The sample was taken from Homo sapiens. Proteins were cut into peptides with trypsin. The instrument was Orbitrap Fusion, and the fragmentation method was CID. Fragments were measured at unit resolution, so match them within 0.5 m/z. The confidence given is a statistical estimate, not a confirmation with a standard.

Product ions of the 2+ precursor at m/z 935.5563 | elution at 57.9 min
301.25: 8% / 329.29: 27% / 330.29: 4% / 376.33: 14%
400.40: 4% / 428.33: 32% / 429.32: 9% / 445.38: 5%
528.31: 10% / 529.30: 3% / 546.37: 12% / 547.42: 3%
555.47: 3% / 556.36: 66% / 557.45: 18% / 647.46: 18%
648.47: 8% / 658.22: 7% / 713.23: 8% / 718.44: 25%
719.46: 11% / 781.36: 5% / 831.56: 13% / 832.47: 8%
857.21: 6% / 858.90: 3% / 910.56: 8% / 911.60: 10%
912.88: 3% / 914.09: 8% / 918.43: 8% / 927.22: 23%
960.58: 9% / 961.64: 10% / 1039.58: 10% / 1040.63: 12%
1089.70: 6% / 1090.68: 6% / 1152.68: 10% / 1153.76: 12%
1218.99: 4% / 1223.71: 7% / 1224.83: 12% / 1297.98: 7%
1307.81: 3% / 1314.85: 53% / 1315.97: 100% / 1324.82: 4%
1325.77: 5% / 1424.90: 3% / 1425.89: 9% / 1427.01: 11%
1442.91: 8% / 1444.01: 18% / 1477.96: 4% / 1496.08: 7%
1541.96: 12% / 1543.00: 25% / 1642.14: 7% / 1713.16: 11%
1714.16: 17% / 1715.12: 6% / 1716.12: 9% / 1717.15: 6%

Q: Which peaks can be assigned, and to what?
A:
m/z 301.25: a1
m/z 329.29: b1
m/z 376.33: y1
m/z 400.40: a2
m/z 428.33: b2
m/z 429.32: b2 isotope
m/z 528.31: a3 or y2-H2O
m/z 546.37: y2
m/z 547.42: y2 isotope
m/z 556.36: b3
m/z 557.45: b3 isotope
m/z 647.46: y3
m/z 648.47: y3 isotope
m/z 718.44: y4
m/z 719.46: y4 isotope
m/z 781.36: b5
m/z 831.56: y5
m/z 832.47: y5 isotope
m/z 910.56: b6
m/z 960.58: y6
m/z 1039.58: b7
m/z 1089.70: y7
m/z 1152.68: b8
m/z 1223.71: b9
m/z 1307.81: b10-NH3
m/z 1314.85: y9
m/z 1324.82: b10
m/z 1424.90: y10-H2O
m/z 1425.89: y10-NH3
m/z 1442.91: y10
m/z 1477.96: b11-NH3
m/z 1541.96: y11

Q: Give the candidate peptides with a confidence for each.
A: [TMT6plex]-VVQPQEEIATK[Acetyl]K[TMT6plex]
Certainty: high

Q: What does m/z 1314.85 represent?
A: At m/z 1314.85: y9, corresponding to the last 9 residues (PQEEIATKK), charge 1+.

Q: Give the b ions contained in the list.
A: b1, b2, b3, b5, b6, b7, b8, b9 and b10.

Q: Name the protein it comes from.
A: Integrator complex subunit 4 (INTS4, Q96HW7), residues 16 to 27.